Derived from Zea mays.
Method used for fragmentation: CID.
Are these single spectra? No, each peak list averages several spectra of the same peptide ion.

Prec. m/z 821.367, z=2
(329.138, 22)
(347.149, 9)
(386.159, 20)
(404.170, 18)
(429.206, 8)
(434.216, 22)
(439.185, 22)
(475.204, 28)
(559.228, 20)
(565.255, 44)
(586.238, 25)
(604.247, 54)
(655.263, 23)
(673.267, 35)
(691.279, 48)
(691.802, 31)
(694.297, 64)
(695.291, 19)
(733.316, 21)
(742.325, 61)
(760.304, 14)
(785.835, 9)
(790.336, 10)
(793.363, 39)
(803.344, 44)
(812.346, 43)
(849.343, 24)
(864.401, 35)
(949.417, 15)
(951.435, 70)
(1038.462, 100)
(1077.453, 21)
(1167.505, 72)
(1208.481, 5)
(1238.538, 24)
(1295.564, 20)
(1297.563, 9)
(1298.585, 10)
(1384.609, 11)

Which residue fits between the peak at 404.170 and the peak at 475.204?
Between the peaks lies a gap of 71.034, matching alanine (A), for which the residue mass is 71.037.

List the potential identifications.
* ASTSGAESSAVEMGTEK (very strong)

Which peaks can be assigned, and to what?
b4-H2O = 329.14; b4 = 347.15; b5-H2O = 386.16; b5 = 404.17; y4 = 434.22; b6 = 475.20; y5 = 565.26; b7-H2O = 586.24; b7 = 604.25; b8-H2O = 673.27; b8 = 691.28; y14^2+ = 691.80; y6 = 694.30; y6 isotope = 695.29; y15-H2O^2+ = 733.32; y15^2+ = 742.33; b9-H2O = 760.30; y16^2+ = 785.84; y7 = 793.36; parent-H2O^2+ = 812.35; b10 = 849.34; y8 = 864.40; y9 = 951.44; y10 = 1038.46; b12 = 1077.45; y11 = 1167.51; b13 = 1208.48; y12 = 1238.54; y13 = 1295.56